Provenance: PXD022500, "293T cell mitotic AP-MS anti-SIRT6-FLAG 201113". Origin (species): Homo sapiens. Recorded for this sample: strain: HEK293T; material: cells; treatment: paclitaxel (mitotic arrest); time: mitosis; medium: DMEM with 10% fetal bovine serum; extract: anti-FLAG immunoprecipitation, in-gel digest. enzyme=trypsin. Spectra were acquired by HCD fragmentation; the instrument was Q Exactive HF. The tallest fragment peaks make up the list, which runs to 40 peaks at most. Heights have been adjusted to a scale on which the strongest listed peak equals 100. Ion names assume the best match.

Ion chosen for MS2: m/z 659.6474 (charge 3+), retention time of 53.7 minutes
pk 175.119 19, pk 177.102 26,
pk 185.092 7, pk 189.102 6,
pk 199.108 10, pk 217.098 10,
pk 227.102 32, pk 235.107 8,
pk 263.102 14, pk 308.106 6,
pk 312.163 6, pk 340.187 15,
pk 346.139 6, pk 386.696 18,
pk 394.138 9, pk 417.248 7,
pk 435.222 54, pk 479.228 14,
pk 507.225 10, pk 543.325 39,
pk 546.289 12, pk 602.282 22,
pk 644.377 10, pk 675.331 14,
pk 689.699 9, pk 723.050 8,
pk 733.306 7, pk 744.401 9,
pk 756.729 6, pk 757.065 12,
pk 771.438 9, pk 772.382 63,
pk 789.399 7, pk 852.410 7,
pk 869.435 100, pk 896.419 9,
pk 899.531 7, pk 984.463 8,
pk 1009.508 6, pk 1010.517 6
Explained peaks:
- 175.119: y1 +R
- 417.248: y3 +LE
- 546.289: y4 +E
- 675.331: y5 +E
- 772.382: y6 +P
- 386.696: y6++
- 869.435: y7 +P
- 435.222: y7++
- 984.463: y8 +D
- 896.419: y15++
- 394.138: b4
- 507.225: b5 +L
- 852.410: y7-NH3
- 479.228: a5
- 199.108: int(PE-CO)
- 227.102: int(PE)
- 235.107: int(FD-CO)
- 263.102: int(FD)
- 340.187: int(LPE)
- 602.282: int(PEIFD)
Proposed peptide: GKC[Trioxidation]GLPEIFDPPEELER
Confidence: strong, 85%
Could also be: none
Chemical formula: C85H133N21O31S | Calculated mass: 1975.9197 Da | Precursor mass error: +0.3 ppm | Cleavages seen: 10 of 16 | Protein: NAD-dependent protein deacylase sirtuin-6 (SIRT6, Q8N6T7) | Protein positions: 16-32 | Organism: Homo sapiens